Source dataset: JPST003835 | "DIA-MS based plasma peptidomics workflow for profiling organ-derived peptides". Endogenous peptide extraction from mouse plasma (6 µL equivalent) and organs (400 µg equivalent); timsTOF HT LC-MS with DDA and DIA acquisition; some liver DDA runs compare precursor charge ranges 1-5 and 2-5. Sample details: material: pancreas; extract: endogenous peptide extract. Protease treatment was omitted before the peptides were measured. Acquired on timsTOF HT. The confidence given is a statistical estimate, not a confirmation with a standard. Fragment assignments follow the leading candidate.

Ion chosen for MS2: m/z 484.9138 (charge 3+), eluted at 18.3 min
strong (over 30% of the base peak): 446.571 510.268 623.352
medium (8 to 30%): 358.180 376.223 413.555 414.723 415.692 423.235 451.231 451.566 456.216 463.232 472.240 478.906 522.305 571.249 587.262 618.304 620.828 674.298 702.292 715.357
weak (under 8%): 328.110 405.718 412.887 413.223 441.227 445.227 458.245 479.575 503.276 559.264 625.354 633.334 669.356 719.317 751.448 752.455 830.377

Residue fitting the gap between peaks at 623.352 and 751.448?
The gap equals 128.096 and corresponds to lysine (K), which has a residue mass of 128.095.

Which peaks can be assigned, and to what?
423.235: y3, 510.268: y4, 623.352: y5, 751.448: y6, 376.223: y6^2, 620.828: y10^2, 669.356: y11^2, 446.571: y11^3, 328.110: b3, 571.249: b5, 702.292: b6, 830.377: b7, 415.692: b7^2, 472.240: b8^2, 463.232: b8-H2O^2, 674.298: a6, 478.906: precursor-H2O^3, 503.276: internal RSMK, 587.262: internal PDRSM, 715.357: internal PDRSMK

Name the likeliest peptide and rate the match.
DPDRSMKLSFRT [0.99]